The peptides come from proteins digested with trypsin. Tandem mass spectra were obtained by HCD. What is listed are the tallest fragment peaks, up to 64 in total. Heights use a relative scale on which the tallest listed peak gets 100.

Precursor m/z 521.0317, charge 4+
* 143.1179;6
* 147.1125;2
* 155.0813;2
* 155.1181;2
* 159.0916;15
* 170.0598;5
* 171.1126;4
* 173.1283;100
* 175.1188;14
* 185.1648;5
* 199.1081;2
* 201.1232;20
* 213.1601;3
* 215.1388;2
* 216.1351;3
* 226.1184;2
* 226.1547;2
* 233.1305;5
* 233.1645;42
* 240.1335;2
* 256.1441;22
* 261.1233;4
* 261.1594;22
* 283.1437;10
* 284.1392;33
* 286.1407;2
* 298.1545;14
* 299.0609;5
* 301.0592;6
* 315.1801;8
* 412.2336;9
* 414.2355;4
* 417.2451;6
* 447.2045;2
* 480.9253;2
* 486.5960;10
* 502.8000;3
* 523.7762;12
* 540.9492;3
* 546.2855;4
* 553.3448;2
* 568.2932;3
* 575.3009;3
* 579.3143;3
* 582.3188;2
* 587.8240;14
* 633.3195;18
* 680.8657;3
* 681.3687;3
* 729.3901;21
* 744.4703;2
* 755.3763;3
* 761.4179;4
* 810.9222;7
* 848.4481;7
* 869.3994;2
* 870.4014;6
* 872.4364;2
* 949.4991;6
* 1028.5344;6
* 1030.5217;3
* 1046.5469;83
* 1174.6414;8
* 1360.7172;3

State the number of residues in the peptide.
Residue count: 17.

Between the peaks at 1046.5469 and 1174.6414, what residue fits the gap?
Difference 128.0945, in line with lysine (K) (residue mass 128.0950).

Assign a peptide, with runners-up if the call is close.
{"TVLFYPWKPTSKSELER": "99%"}

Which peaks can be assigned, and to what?
imm. W = 159.0916; int. PT-CO = 171.1126; a2+ = 173.1283; y1+ = 175.1188; int. VL-CO = 185.1648; int. PT = 199.1081; b2+ = 201.1232; int. VL = 213.1601; int. SK = 216.1351; int. KP = 226.1547; int. YP-CO = 233.1305; int. LF-CO = 233.1645; int. PW-CO = 256.1441; int. YP = 261.1233; int. LF = 261.1594; int. PW = 284.1392; int. PTS = 286.1407; int. WK = 315.1801; int. PWK = 412.2336; int. KPTS = 414.2355; y3+ = 417.2451; int. YPW = 447.2045; y12+++ = 486.5960; y9++ = 523.7762; y13+++ = 540.9492; y4+ = 546.2855; int. YPWK = 575.3009; y10-NH3++ = 579.3143; y10++ = 587.8240; y5+ = 633.3195; y11++ = 680.8657; y11++ iso1 = 681.3687; y12++ = 729.3901; y6+ = 761.4179; y13++ = 810.9222; y7+ = 848.4481; y8+ = 949.4991; y9-H2O+ = 1028.5344; y9+ = 1046.5469; y10+ = 1174.6414; y11+ = 1360.7172

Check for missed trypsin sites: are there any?
Missed cleavages: 1; C-terminal to K12.

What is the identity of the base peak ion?
m/z 173.1283 is labelled a2+, which refers to the first 2 residues (TV), charge 1+, minus CO.

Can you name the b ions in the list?
b2.